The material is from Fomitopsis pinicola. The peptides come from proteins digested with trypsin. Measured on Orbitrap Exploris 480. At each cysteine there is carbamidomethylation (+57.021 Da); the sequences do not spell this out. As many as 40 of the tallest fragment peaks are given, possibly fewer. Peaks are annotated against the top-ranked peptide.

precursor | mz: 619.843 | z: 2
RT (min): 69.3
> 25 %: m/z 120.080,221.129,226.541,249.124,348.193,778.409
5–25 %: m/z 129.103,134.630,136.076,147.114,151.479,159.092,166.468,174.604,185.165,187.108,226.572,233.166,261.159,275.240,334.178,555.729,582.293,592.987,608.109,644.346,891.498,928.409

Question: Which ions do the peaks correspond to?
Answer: 147.11 [y1], 582.29 [y5], 778.41 [y7], 891.50 [y8], 249.12 [b2], 348.19 [b3], 129.10 [y1-H2O], 221.13 [a2], 187.11 [int(VS)], 120.08 [imm(F)]

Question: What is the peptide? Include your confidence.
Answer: TFVIPVSNFSK (99%)

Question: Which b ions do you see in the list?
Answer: b2 and b3.